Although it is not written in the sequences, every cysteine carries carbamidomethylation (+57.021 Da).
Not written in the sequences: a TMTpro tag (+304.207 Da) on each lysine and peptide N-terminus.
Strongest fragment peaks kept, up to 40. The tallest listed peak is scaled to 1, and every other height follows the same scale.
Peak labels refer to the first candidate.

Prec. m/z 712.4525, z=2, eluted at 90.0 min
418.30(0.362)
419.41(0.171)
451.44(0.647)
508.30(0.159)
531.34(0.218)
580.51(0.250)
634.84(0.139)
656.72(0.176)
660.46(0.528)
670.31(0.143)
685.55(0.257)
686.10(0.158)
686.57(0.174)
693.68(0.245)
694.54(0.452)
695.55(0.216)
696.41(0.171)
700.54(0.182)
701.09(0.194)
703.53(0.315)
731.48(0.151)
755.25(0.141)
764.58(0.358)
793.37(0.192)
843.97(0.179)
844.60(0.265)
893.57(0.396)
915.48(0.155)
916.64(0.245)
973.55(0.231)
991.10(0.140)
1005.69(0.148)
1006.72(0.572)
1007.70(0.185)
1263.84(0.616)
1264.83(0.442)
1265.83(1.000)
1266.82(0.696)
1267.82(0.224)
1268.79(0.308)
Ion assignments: 418.30 [b1], 451.44 [y1], 531.34 [b2], 580.51 [y2], 660.46 [b3], 693.68 [y3], 703.53 [precursor-18^2], 731.48 [b4], 764.58 [y4], 844.60 [b5], 893.57 [y5], 973.55 [b6], 1006.72 [y6], 1007.70 [y6+i]
Sequence: LIEALEK
Conf.: 80%
Alternative assignments: LLEALEK (confidence 15%)

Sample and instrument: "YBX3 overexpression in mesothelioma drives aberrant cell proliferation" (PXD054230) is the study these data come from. The sample was sourced from Homo sapiens. The sample: material: cultured cells; extract: OOPS interface (RNA-bound proteins); mixed conditions: mesothelioma patient-derived cell lines 7T, 8T, 13T and healthy primary control cells. The enzyme used for digestion was trypsin. MS instrument: Orbitrap Fusion Lumos | fragmentation: CID. Fragment tolerance: 0.5 m/z.